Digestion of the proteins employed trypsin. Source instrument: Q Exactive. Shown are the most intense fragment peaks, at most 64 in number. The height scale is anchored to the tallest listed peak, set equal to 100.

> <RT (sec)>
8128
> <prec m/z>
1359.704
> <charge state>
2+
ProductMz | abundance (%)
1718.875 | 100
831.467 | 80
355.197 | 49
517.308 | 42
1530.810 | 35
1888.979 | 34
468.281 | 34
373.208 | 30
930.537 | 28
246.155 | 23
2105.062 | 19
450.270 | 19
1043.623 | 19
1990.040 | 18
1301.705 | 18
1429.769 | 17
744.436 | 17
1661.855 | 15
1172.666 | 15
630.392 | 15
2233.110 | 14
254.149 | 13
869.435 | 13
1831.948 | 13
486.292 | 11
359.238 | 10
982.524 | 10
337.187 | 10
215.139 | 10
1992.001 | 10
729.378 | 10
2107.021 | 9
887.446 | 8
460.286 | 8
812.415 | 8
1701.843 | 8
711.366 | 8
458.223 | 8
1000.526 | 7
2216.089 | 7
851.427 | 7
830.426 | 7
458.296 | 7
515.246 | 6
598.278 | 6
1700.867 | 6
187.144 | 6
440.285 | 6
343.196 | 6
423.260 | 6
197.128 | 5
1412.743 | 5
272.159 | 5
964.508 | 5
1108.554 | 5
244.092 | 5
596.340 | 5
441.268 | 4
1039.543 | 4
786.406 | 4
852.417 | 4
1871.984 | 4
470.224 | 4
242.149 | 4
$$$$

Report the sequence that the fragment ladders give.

Given a precursor m/z of 1359.704 and a charge of 2+, the neutral mass equals 2717.393 Da.

y ladder as read from the C-terminus, with water plus a proton (19.018) as the base:
y2 246.155: +227.137 = a gap, perhaps A + R, or L/I + N, or Q + V
y3 359.238: +113.083 = L/I
y4 460.286: +101.048 = T
y5 517.308: +57.022 = G
y6 630.392: +113.084 = L/I
y7 744.436: +114.044 = N
y8 831.467: +87.031 = S
y9 930.537: +99.070 = V
y10 1043.623: +113.086 = L/I
y11 1172.666: +129.043 = E
y12 1301.705: +129.039 = E
y13 1429.769: +128.064 = Q
y14 1530.810: +101.041 = T
y15 1661.855: +131.045 = M
y16 1718.875: +57.020 = G
y17 1831.948: +113.073 = L/I
y18 1888.979: +57.031 = G
y19 1990.040: +101.061 = T
y20 2105.062: +115.022 = D
y21 2233.110: +128.048 = Q
The gap from the last y ion to the whole peptide (MH+) is 485.29, which corresponds to unidentified residues

b ions in order from the N-terminus, measured from a proton (1.007):
b ion 272.159: +271.152 = unidentified residues
b ion 373.208: +101.049 = T
b ion 486.292: +113.084 = L/I
b ion 729.378: +243.086 = a gap, perhaps D + Q, or E + N, or G + W
b ion 830.426: +101.048 = T
b ion 887.446: +57.020 = G
b ion 1000.526: +113.080 = L/I

These singly charged ions give only part of the sequence: [271.152 Da]TLQDTGLGMTQEELVSNLGTL[227.137 Da]. L is written for L/I.

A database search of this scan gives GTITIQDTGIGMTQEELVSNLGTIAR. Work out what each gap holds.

271.152 = GTI (calculated 271.153)
227.137 = AR (calculated 227.138)
Its calculated mass is 2717.391 Da, and the precursor gives 2717.393.

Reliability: 99%
Peaks accounted for: 187.144: internal-TI-CO | 197.128: internal-TI-H2O | 215.139: internal-TI | 242.149: internal-IQ | 244.092: internal-QD | 246.155: y2 | 254.149: b3-H2O | 272.159: b3 | 343.196: internal-TIQ | 355.197: b4-H2O | 359.238: y3 | 373.208: b4 | 458.223: internal-TIQD | 458.296: a5 | 460.286: y4 | 468.281: b5-H2O | 486.292: b5 | 517.308: y5 | 596.340: b6-H2O | 630.392: y6 | 711.366: b7-H2O | 729.378: b7 | 744.436: y7 | 812.415: b8-H2O | 830.426: b8 | 831.467: y8 | 851.427: y16-NH3++ | 869.435: b9-H2O | 887.446: b9 | 930.537: y9 | 982.524: b10-H2O | 1000.526: b10 | 1039.543: b11-H2O | 1043.623: y10 | 1108.554: y21-NH3++ | 1172.666: y11 | 1301.705: y12 | 1412.743: y13-NH3 | 1429.769: y13 | 1530.810: y14 | 1661.855: y15 | 1700.867: y16-H2O | 1701.843: y16-NH3 | 1718.875: y16 | 1831.948: y17 | 1888.979: y18 | 1990.040: y19 | 2105.062: y20 | 2216.089: y21-NH3 | 2233.110: y21